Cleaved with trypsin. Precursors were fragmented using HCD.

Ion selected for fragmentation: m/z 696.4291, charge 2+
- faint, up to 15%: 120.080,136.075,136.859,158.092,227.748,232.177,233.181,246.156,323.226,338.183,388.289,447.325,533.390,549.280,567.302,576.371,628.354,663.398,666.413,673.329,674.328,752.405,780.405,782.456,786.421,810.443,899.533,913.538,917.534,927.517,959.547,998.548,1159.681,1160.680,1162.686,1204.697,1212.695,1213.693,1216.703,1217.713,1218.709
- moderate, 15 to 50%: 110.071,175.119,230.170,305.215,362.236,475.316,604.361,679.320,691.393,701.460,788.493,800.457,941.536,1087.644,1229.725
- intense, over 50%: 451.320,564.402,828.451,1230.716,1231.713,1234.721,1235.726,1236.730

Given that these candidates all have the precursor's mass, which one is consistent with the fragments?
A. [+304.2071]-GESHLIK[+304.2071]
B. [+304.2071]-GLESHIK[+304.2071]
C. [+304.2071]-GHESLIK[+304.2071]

Pick B, [+304.2071]-GLESHIK[+304.2071]. Ion matches (b and y): 5 for A, 11 for B and 5 for C.

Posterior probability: 99%
Explained peaks:
828.45 b5
451.32 y1
564.40 y2
788.49 y4
604.36 b3
941.54 b6
691.39 b4
800.46 a5
701.46 y3
110.07 immonium H
305.22 cleaved tag
362.24 b1
475.32 b2
810.44 b5-H2O
917.53 y5
447.33 a2
913.54 a6
576.37 a3
338.18 int(SHI)
663.40 a4
899.53 y5-H2O